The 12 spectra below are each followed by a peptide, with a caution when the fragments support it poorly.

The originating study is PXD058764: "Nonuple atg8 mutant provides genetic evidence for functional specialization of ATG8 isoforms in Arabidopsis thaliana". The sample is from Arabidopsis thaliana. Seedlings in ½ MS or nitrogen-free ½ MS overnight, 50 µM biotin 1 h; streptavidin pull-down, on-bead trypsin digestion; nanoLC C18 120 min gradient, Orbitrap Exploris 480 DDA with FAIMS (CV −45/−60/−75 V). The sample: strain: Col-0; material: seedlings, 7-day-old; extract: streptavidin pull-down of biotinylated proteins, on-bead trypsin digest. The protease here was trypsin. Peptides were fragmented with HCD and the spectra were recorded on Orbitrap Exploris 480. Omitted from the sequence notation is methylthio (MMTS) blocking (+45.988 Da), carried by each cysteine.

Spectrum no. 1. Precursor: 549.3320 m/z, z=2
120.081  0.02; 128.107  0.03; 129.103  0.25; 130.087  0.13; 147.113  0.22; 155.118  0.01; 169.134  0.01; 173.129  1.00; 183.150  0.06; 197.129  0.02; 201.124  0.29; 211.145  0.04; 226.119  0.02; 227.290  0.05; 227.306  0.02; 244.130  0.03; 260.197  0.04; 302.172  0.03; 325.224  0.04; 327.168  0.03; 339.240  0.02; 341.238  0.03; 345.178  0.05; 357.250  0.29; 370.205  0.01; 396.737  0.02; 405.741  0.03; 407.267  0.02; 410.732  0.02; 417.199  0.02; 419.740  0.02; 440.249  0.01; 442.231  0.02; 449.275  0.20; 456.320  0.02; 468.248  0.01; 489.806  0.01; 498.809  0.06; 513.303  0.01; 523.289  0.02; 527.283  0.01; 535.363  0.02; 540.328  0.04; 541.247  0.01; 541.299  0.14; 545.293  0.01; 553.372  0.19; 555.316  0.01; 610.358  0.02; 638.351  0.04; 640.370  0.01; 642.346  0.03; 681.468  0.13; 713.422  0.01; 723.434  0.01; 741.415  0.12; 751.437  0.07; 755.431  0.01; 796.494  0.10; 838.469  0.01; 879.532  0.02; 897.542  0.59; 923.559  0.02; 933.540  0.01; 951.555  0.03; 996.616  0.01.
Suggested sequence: unassigned

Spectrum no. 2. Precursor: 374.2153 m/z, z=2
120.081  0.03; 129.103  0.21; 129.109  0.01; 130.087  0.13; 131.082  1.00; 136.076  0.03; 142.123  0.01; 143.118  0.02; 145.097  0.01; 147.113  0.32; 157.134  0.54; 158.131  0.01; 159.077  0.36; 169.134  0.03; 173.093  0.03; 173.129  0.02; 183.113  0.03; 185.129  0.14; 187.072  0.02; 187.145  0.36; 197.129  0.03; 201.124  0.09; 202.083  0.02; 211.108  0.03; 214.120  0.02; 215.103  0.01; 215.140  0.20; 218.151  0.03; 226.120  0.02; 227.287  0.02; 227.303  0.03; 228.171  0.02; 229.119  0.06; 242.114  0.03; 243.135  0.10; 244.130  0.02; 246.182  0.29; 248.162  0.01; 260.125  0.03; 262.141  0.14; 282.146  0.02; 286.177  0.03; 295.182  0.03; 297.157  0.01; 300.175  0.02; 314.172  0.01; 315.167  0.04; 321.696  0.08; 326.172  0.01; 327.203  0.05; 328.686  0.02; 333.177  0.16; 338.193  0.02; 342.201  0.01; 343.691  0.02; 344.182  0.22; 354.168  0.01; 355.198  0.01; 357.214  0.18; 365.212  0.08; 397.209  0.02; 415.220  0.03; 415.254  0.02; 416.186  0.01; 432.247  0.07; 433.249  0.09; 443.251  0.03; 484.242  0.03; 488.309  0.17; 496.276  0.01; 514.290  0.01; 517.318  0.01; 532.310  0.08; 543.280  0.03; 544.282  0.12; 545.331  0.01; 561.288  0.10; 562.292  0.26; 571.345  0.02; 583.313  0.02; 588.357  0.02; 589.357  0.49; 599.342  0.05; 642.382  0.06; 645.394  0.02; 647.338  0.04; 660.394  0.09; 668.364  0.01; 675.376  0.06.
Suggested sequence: SATIEVK
How sure: favoured, 80%
Identified fragments: y1-H2O = 129.103, y1-NH3 = 130.087, a2 = 131.082, int AT-CO = 145.097, y1 = 147.113, b2 = 159.077, int AT = 173.093, int TI-CO = 187.145, int TI-H2O = 197.129, int EV-CO = 201.124, int EV-H2O = 211.108, int TI = 215.140, y2-H2O = 228.171, int EV = 229.119, b3-H2O = 242.114, int IE = 243.135, y2 = 246.182, b3 = 260.125, y5-H2O^2 = 286.177, y5^2 = 295.182, y6-H2O^2 = 321.696, int TIE-H2O = 326.172, int IEV = 342.201, int TIE = 344.182, b4-H2O = 355.198, y3-H2O = 357.214, precursor-H2O^2 = 365.212, int ATIE = 415.220, int TIEV = 443.251, b5-H2O = 484.242, y4 = 488.309, y5-H2O = 571.345, b6-H2O = 583.313, y5 = 589.357, y6-H2O = 642.382, y6 = 660.394

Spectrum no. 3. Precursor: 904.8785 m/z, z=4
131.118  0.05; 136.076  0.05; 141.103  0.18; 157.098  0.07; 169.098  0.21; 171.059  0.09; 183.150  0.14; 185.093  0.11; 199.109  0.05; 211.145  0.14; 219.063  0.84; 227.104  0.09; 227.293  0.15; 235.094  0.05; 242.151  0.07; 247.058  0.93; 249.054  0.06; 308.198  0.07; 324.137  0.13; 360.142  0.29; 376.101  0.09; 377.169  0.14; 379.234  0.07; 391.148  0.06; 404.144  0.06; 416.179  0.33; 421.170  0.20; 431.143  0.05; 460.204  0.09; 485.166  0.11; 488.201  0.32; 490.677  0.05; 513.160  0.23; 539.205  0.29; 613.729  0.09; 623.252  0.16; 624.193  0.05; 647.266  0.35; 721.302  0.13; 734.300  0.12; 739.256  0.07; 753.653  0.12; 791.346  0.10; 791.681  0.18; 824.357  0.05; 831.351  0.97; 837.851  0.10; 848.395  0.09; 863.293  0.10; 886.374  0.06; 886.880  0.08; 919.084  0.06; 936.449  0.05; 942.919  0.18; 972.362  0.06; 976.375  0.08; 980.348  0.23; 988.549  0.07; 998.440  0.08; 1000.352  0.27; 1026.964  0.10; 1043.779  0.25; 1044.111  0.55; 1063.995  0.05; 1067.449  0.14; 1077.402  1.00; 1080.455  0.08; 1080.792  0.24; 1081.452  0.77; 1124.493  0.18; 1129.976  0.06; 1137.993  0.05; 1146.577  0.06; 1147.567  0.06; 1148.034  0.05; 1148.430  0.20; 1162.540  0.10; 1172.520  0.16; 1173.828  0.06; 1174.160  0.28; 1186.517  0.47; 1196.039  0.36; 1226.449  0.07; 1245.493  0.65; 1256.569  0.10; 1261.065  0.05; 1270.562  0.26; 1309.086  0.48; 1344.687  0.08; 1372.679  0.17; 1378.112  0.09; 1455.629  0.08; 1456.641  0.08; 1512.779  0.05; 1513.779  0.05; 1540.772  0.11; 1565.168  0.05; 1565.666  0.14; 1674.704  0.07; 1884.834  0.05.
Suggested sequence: not identified

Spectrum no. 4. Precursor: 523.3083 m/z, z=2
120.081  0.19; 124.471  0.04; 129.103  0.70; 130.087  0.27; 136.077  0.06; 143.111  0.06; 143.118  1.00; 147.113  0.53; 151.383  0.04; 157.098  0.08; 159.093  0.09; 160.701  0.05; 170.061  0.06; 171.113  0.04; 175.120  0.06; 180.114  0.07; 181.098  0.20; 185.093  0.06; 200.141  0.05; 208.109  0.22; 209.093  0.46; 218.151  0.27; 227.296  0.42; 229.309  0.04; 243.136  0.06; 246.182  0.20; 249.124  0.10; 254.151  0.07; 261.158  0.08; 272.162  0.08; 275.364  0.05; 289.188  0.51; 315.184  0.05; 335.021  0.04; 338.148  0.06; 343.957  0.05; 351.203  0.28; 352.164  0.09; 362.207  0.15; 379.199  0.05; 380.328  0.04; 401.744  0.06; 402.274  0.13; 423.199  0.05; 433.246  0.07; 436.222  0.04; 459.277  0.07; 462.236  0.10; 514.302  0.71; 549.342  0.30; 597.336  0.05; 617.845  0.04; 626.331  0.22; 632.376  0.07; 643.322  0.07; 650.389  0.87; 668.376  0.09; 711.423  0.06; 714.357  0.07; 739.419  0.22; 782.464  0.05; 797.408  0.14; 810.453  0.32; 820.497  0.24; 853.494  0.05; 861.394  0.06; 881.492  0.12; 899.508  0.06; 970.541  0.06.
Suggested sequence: no confident match

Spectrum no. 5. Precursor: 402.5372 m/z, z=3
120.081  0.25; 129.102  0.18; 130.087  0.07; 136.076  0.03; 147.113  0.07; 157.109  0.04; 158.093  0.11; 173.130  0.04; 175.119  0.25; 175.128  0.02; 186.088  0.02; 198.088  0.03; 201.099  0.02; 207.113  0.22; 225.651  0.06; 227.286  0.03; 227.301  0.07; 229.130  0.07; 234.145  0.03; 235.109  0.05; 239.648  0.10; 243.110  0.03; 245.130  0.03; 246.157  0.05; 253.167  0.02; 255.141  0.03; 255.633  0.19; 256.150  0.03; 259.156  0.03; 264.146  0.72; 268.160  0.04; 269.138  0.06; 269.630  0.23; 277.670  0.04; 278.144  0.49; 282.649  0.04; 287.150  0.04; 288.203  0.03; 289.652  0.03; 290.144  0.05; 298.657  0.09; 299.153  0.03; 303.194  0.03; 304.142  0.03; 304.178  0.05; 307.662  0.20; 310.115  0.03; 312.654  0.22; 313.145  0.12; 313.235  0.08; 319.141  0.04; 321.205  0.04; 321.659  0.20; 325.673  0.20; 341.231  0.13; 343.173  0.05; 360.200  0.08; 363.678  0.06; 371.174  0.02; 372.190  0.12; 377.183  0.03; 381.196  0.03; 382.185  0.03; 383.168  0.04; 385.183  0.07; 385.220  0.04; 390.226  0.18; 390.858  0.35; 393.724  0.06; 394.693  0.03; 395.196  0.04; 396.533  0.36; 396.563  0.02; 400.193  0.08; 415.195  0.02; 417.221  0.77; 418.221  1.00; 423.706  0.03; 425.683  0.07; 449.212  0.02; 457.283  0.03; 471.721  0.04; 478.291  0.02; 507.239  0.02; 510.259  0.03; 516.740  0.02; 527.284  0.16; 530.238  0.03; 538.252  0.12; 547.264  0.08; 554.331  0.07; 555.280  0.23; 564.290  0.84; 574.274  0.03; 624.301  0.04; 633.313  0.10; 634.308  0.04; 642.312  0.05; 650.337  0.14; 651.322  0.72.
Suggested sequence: RFNHSFGNAR
How sure: probable, 90%
Identified fragments: immonium F = 120.081, y1-H2O = 157.109, y1-NH3 = 158.093, y1 = 175.119, int NA = 186.088, b3-NH3^2 = 201.099, int SF-CO = 207.113, y2-NH3 = 229.130, int SF = 235.109, int GNA = 243.110, y2 = 246.157, b4-H2O^2 = 269.138, b4-NH3^2 = 269.630, b4^2 = 278.144, y5^2 = 282.649, b2-NH3 = 287.150, b2 = 304.178, b5-H2O^2 = 312.654, b5-NH3^2 = 313.145, int FGN = 319.141, b5^2 = 321.659, y3-NH3 = 343.173, y3 = 360.200, a3 = 390.226, y7^2 = 394.693, b6^2 = 395.196, precursor-H2O^3 = 396.533, y4-NH3 = 400.193, b7-NH3^2 = 415.195, y4 = 417.221, b3 = 418.221, b7^2 = 423.706, b8-H2O^2 = 471.721, b9-H2O^2 = 507.239, y9-NH3^2 = 516.740, a4 = 527.284, b4-NH3 = 538.252, y5-NH3 = 547.264, b4 = 555.280, y5 = 564.290, b5-H2O = 624.301, y6-H2O = 633.313, b5 = 642.312, y6 = 651.322

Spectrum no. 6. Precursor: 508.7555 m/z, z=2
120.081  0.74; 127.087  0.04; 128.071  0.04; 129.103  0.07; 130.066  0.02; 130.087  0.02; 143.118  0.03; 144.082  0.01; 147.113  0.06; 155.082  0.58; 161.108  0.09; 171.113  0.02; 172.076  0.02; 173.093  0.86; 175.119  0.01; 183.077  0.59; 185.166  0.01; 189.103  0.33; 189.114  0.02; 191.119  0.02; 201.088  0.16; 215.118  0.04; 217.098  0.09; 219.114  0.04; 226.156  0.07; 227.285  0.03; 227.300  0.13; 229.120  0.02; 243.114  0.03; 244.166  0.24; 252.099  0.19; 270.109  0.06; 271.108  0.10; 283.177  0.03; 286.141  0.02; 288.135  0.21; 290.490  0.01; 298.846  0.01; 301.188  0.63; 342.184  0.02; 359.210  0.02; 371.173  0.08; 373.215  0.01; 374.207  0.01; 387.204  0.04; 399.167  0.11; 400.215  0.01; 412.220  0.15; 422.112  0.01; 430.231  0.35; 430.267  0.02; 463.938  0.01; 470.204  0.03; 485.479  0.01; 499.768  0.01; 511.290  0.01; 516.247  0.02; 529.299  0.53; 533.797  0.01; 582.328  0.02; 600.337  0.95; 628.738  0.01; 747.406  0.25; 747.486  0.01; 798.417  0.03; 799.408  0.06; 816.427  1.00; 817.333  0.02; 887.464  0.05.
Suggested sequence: no peptide assigned

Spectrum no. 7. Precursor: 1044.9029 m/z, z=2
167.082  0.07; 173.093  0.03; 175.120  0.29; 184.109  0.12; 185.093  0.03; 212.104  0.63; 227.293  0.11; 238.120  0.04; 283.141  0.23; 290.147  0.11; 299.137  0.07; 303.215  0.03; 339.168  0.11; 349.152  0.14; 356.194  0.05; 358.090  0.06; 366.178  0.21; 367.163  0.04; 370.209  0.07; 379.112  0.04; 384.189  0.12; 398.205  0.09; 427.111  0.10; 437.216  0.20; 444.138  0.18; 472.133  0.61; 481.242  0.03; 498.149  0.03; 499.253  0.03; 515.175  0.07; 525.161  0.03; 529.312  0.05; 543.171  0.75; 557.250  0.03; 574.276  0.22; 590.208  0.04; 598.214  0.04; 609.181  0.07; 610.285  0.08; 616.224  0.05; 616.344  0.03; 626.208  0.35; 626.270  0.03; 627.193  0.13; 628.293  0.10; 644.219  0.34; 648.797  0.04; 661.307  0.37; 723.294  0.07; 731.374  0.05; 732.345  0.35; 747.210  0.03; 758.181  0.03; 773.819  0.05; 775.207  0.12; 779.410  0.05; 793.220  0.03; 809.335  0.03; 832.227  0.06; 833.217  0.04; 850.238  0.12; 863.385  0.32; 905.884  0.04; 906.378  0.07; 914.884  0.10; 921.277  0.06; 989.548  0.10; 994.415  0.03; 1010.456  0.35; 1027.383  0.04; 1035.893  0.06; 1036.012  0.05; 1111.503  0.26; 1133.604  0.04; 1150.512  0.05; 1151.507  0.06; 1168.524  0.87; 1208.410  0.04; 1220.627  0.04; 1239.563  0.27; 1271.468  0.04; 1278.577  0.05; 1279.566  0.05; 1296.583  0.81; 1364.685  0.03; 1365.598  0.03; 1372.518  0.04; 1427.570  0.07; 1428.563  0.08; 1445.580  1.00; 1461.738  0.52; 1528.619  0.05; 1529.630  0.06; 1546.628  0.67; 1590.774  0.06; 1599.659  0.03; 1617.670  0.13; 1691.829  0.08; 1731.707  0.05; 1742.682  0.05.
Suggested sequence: unassigned

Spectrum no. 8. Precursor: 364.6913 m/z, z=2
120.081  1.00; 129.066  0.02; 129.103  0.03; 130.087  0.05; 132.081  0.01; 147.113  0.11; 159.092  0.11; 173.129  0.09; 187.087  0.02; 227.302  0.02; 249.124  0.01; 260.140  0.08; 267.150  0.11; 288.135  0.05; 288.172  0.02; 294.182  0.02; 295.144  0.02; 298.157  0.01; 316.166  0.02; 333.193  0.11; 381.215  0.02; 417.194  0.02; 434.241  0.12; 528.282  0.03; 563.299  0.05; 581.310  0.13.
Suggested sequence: no peptide assigned

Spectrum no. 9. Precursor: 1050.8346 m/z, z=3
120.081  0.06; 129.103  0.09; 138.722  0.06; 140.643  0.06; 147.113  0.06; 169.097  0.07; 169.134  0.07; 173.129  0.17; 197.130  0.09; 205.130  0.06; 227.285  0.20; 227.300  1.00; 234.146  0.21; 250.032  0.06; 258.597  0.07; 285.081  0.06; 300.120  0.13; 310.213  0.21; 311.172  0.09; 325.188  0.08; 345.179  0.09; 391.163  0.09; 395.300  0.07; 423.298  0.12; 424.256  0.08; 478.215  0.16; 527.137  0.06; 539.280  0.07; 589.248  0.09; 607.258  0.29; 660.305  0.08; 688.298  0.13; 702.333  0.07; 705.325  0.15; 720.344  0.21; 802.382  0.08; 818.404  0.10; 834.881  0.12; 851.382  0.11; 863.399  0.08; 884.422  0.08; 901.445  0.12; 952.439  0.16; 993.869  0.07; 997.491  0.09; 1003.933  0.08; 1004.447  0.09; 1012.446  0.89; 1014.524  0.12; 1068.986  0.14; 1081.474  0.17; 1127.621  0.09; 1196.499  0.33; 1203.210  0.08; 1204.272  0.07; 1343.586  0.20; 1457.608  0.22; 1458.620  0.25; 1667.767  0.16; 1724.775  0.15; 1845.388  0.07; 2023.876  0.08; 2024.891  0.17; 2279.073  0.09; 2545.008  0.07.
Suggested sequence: not identified

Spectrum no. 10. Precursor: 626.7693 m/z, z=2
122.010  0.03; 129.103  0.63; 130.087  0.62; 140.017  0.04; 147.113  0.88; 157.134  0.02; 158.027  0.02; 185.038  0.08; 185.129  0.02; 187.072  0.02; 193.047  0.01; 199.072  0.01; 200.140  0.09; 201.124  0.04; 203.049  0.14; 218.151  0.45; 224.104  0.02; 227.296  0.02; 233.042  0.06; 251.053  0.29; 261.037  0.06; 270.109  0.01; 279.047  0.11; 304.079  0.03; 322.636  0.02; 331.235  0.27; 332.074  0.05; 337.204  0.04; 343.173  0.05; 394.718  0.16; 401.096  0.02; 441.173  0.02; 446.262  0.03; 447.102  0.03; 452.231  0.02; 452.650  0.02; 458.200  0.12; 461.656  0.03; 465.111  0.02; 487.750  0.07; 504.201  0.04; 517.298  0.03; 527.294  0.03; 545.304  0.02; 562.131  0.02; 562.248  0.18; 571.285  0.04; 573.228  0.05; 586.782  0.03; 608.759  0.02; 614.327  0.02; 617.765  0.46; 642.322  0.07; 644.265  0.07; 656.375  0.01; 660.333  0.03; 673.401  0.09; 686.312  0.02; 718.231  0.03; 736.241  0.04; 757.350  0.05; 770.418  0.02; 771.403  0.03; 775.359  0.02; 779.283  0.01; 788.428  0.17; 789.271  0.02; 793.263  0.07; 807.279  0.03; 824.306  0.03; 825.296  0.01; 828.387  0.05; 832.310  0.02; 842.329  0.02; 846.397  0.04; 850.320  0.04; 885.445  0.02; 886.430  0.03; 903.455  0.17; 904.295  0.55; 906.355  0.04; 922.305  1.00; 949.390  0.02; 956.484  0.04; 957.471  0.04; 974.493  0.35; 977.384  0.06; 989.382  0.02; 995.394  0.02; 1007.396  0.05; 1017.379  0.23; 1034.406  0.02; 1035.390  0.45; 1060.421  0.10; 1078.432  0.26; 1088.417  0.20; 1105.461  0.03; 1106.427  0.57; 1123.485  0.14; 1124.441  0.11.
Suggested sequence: not identified

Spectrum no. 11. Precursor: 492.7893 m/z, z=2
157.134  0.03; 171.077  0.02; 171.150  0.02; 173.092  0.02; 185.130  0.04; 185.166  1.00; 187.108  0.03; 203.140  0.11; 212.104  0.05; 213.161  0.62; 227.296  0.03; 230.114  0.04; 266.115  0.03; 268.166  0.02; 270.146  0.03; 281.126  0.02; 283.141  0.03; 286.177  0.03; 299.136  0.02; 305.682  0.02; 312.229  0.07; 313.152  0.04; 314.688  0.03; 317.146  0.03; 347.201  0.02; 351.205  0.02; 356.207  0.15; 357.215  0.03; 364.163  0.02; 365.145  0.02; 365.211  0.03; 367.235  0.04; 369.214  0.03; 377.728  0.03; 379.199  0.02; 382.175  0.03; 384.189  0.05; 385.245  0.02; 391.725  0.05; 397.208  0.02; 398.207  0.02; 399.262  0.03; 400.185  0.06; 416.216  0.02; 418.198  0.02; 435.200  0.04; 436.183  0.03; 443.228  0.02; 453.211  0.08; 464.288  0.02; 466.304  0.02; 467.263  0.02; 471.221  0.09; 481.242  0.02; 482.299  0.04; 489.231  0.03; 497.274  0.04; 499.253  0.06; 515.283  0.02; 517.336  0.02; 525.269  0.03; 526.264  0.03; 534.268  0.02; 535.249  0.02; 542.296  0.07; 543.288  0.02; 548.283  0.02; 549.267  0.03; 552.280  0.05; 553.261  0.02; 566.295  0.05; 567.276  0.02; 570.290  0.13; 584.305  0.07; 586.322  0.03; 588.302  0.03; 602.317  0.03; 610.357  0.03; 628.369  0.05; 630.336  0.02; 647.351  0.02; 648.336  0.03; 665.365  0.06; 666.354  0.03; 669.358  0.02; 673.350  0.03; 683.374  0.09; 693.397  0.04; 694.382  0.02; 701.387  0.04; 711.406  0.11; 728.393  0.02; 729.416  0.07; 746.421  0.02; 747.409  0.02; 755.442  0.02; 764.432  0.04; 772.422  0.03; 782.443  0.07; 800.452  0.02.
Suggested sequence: unassigned

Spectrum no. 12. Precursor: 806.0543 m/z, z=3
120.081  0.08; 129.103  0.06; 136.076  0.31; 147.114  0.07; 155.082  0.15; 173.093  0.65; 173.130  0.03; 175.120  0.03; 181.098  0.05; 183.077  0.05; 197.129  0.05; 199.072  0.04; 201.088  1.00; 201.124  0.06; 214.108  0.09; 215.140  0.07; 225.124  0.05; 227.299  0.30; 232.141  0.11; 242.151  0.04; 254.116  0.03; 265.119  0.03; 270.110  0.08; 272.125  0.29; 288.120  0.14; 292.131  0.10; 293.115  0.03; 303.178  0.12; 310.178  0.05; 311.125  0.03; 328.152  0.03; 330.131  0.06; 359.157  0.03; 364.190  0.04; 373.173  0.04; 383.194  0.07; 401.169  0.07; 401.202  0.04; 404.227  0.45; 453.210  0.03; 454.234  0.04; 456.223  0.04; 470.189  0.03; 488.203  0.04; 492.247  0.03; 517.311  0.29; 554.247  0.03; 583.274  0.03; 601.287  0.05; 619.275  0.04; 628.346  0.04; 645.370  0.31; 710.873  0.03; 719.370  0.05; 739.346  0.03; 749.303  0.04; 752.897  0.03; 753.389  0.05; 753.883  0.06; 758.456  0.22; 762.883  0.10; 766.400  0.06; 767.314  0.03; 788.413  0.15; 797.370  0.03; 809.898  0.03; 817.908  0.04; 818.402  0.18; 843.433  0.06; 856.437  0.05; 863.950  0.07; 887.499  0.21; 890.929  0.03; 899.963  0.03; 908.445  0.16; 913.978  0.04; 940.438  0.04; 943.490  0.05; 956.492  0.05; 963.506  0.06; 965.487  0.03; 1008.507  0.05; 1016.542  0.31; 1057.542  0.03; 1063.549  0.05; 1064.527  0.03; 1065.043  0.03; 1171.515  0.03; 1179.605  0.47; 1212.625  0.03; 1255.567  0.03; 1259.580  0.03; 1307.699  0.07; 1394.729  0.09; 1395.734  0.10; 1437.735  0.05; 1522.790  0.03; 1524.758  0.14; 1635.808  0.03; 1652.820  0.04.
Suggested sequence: no reliable match